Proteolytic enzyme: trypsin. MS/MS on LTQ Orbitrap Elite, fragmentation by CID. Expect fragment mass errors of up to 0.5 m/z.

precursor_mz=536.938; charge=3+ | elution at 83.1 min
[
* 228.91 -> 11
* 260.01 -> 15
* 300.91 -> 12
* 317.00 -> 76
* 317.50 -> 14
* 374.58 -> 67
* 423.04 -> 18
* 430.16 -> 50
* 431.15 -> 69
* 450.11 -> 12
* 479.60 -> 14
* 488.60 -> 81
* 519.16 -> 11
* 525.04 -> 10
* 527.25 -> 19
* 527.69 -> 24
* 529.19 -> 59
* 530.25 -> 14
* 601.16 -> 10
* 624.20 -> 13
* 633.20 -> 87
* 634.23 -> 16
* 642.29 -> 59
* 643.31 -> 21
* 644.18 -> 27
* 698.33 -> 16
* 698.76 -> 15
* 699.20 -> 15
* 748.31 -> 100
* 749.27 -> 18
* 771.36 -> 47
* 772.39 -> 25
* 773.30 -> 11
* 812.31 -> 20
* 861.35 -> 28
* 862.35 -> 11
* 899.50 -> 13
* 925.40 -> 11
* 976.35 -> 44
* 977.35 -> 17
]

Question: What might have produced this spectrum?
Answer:
#1 RVDDDFLDPLTFR 99%

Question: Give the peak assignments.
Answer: 748.31 = y6, 633.20 = y5, 488.60 = b8^2+, 431.15 = y7^2+ or b7^2+, 374.58 = y6^2+ or b6^2+, 976.35 = b8, 861.35 = y7 or b7, 644.18 = b11^2+, 749.27 = y6 isotope, 977.35 = b8 isotope, 634.23 = y5 isotope, 479.60 = b8-H2O^2+, 601.16 = b5

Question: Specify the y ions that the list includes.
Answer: y5 and y6.